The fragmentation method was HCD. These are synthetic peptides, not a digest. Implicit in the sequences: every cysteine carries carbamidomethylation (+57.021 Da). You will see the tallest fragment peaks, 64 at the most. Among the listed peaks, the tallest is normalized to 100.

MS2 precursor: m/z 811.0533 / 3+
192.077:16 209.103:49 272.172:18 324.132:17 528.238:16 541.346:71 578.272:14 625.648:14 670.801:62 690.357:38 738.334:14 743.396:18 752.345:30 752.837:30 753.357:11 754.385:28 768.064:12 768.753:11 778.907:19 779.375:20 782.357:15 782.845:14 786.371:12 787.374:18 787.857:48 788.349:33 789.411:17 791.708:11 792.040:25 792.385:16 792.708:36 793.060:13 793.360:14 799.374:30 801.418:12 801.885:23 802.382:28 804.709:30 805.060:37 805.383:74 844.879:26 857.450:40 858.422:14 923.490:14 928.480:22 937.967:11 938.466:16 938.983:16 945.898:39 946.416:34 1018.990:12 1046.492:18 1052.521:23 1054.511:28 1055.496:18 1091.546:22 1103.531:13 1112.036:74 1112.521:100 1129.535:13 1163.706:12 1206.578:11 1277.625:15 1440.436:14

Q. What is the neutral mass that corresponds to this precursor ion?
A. In daltons, 2430.138, from (m/z − 1.00728) × 3.

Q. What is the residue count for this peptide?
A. Its length is 23 residues.

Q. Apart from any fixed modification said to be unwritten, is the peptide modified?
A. No, none.

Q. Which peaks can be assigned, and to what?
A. 541.346 is y5+; 743.396 is y7+ +SD; 857.450 is y8+ +N; 928.480 is y9+ +A; 1091.546 is y10+ +Y; 1206.578 is y11+ +D; 1277.625 is y12+ +A; 938.983 is y18++; 1018.990 is y19++ +C; 1054.511 is y20++ +A; 1112.036 is y21++ +D; 787.374 is y22+++ +H; 209.103 is b2+ +AH; 324.132 is b3+ +D; 528.238 is b10++; 670.801 is b13++ +VAD; 752.345 is b14++ +Y; 787.857 is b15++ +A; 844.879 is b16++ +N; 945.898 is b18++ +SD; 1103.531 is y21-NH3++; 805.060 is precursor-H2O+++; 805.383 is precursor-NH3+++

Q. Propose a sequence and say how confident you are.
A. AHDACSGRVTVADYANSDPAVVR
Probability correct: 99%